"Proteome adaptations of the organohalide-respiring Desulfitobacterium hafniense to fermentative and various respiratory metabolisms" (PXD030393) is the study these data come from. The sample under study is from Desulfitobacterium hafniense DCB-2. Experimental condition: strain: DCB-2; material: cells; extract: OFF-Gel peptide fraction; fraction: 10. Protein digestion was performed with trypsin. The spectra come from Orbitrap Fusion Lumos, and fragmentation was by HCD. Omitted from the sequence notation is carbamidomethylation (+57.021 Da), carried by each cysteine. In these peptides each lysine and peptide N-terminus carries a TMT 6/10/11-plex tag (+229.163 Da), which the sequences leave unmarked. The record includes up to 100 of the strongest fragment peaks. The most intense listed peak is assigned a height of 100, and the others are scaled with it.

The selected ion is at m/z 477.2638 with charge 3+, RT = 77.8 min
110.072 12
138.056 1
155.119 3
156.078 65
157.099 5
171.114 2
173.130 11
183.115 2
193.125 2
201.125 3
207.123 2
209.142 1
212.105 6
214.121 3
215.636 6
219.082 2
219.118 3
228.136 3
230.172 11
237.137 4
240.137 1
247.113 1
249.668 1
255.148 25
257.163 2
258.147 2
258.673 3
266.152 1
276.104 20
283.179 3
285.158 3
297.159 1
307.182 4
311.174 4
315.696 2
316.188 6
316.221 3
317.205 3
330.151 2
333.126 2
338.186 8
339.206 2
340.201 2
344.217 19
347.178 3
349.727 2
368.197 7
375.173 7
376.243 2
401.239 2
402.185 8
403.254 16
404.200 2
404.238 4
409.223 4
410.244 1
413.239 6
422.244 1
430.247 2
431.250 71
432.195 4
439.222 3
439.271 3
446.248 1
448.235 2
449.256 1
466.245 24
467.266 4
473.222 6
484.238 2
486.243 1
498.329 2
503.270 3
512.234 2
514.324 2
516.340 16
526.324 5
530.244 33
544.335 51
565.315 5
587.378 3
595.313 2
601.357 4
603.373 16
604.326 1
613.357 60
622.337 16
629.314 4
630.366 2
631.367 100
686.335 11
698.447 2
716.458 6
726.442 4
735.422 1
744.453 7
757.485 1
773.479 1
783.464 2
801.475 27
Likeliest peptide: NSLSIGVGAM[Oxidation]VH
P(correct): 0.99
Lower-ranked matches: -
Molecular formula: C58[13C]4H105N16[15N]O19S | Precursor error: +6.8 ppm | Intensity explained: 85% | Cleavages seen: 11 of 11 | Protein match: Electron-transferring-flavoprotein dehydrogenase (Dhaf_2774, B8FX79) | Location: 231-242 | Protein's organism: Desulfitobacterium hafniense | Order not fixed by the main ion series: none
Explained peaks: 110.072 -> imm(H) | 156.078 -> y_1 | 157.099 -> GV internal | 171.114 -> IG internal | 173.130 -> SL-28 internal | 183.115 -> SL-18 internal | 201.125 -> SL internal | 214.121 -> GVG internal | 219.082 -> AM[Oxidation] internal | 219.118 -> M[Oxidation]V-28 internal | 228.136 -> VGA internal | 230.172 -> tag ion | 237.137 -> y_2-18 | 240.137 -> SIG-18 internal | 247.113 -> M[Oxidation]V internal | 255.148 -> y_2 | 258.147 -> SIG internal | 276.104 -> GAM[Oxidation] internal | 285.158 -> GVGA internal | 316.221 -> a_1 | 338.186 -> y_3-64 | 344.217 -> b_1 | 375.173 -> VGAM[Oxidation] internal | 402.185 -> y_3 | 403.254 -> a_2 | 409.223 -> y_4-64 | 413.239 -> b_2-18 | 431.250 -> b_2 | 466.245 -> y_5-64 | 473.222 -> y_4 | 516.340 -> a_3 | 526.324 -> b_3-18 | 530.244 -> y_5 | 544.335 -> b_3 | 565.315 -> y_6-64 | 603.373 -> a_4 | 613.357 -> b_4-18 | 622.337 -> y_7-64 | 629.314 -> y_6 | 631.367 -> b_4 | 686.335 -> y_7 | 716.458 -> a_5 | 726.442 -> b_5-18 | 735.422 -> y_8-64 | 744.453 -> b_5 | 773.479 -> a_6 | 783.464 -> b_6-18 | 801.475 -> b_6